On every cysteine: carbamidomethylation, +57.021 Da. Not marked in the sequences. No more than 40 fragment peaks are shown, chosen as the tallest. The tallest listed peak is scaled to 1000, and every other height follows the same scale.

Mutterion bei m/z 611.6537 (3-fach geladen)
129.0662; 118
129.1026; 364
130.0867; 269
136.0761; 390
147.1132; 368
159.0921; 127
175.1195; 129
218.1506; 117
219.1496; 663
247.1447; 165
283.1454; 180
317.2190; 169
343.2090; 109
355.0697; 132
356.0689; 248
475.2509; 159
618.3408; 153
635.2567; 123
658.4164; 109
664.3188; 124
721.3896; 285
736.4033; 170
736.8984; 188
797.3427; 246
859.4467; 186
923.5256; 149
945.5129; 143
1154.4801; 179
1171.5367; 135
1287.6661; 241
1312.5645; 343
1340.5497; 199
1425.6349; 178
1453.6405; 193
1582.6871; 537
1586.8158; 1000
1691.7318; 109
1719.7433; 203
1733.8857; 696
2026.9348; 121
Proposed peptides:
1. VFDALNDIHQLEVGIK with a sodium ion in place of a proton (+21.982 Da); the site is not settled [0.90]
Protein match: Pyruvate carboxylase (SMACR_05967, A0A8S8ZUM7)
Location: 649-664
Species: Sordaria macrospora
Neutral mass: 1831.939 Da
Peak assignments: y14+ at 1586.8158, y15+ at 1733.8857, a2+ at 219.1496, y1+ at 147.1132, y1-H2O+ at 129.1026, y1-NH3+ at 130.0867, b7+ at 797.3427, y11+ at 1287.6661, y13++ iso1 at 736.8984, y13++ at 736.4033, y3+ at 317.2190, b2+ at 247.1447, y8+ at 923.5256, y6+ at 658.4164

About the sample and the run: Organism: Sordaria macrospora. Mycelium ground in liquid nitrogen, lysed, SDS-denatured; biotinylated proteins enriched on Strep-Tactin Sepharose, short SDS-PAGE, in-gel trypsin digest, C18 StageTips; nanoLC C18 50 cm, Q Exactive HF, HCD, label-free quantification (MaxQuant). Sample details: material: mycelium; medium: Sordaria Westergaard's medium with 50 nM biotin and 40 mg/L arginine; time: 4 days growth; treatment: biotin boost 10 µM, 30 min; extract: biotin affinity purification (Strep-Tactin). Digestion enzyme: trypsin. Instrument used: Q Exactive HF. Fragment peaks have been charge-reduced to 1+ wherever their charge could be determined.